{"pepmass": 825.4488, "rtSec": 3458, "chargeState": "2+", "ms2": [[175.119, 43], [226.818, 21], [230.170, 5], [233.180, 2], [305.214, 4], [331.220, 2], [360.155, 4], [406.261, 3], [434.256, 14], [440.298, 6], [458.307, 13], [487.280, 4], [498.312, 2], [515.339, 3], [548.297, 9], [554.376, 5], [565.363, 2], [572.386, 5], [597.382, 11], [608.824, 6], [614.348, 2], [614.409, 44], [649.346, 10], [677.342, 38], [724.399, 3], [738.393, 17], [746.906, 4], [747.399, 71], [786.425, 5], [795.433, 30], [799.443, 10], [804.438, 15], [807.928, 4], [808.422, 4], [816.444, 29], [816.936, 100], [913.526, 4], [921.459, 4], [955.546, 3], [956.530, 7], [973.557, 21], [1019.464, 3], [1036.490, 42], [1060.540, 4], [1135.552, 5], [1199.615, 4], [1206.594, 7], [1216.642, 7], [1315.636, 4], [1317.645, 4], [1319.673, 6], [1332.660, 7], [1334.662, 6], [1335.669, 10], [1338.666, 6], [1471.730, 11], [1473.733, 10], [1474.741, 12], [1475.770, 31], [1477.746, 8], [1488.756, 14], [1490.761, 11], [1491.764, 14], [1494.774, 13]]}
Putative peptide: (tmtpro)-ENEPFDVALRR [near certain]
Molecular formula: C66[13C]7H117N19[15N]2O22
Share of listed intensity explained: 59%
Bond coverage: 9 of 10
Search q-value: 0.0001
Precursor neutral mass: 1648.883 Da
Residues whose order the peaks leave open: P4-F5
Ions assigned: 175.119 y1; 305.214 intact tag; 331.220 y2; 360.155 int PFD; 406.261 a1; 434.256 b1; 440.298 int VALR; 487.280 y8 2+; 498.312 y4-NH3; 515.339 y4; 548.297 b2; 597.382 y5-NH3; 608.824 y10 2+; 614.409 y5; 649.346 a3; 677.342 b3; 738.393 b10 2+; 816.444 parent-H2O 2+; 816.936 parent-NH3 2+; 921.459 b5; 955.546 y8-H2O; 956.530 y8-NH3; 973.557 y8; 1019.464 b6-NH3; 1036.490 b6; 1135.552 b7; 1199.615 y10-NH3; 1206.594 b8; 1216.642 y10; 1319.673 b9; 1475.770 b10

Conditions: Digestion protease: trypsin. MS used: Orbitrap Fusion Lumos.